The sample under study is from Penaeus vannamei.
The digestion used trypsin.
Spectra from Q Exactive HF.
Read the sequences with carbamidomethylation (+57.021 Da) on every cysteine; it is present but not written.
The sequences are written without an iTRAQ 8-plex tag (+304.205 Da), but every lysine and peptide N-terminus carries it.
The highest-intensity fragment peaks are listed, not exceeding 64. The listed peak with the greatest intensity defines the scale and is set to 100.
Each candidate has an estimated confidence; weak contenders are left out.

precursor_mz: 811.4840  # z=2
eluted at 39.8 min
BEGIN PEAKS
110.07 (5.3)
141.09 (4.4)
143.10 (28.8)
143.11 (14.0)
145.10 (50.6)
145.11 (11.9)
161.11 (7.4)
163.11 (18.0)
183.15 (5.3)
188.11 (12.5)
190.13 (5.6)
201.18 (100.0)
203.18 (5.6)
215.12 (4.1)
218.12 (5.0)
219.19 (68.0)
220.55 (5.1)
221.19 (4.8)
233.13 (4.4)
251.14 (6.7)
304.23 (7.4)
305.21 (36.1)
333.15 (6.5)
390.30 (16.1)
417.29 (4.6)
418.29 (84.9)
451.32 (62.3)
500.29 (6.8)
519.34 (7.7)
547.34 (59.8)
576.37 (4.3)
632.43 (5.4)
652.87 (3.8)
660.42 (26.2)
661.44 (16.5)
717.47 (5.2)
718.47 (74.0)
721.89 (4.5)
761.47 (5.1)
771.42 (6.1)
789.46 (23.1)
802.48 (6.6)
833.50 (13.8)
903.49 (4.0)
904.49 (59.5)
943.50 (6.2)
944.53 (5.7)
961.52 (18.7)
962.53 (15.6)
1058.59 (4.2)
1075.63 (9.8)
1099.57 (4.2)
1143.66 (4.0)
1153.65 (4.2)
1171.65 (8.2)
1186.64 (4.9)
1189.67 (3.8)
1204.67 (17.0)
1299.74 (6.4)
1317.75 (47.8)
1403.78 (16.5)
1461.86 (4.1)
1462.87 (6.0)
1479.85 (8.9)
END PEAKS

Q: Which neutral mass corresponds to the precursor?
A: 1620.953 Da, which is the difference m/z − 1.00728 multiplied by 2.

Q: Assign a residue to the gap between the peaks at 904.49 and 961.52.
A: Gap of 57.03 observed, consistent with residue mass 57.02 for glycine (G).

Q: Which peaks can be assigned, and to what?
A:
mz,ion
451.32,y1+ +K
661.44,y3+ +PL
718.47,y4+ +G
833.50,y5+ +D
962.53,y6+ +E
1075.63,y7+ +L
1204.67,y8+ +E
418.29,b1+ +I
547.34,b2+ +E
660.42,b3+ +L
789.46,b4+ +E
904.49,b5+ +D
961.52,b6+ +G
1171.65,b8+ +PL
944.53,y6-H2O+
1058.59,y7-NH3+
1186.64,y8-H2O+
943.50,b6-H2O+
1153.65,b8-H2O+
390.30,a1+
519.34,a2+
632.43,a3+
761.47,a4+
802.48,precursor-H2O++
305.21,tag ion

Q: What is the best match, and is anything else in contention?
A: IELEDGPLK
Estimated probability: 99%

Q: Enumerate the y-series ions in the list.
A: y1, y3, y4, y5, y6, y7 and y8.

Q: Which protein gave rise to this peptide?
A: Ubiquitin carboxyl-terminal hydrolase (C7M84_021681, A0A3R7LP93), residues 68 to 76.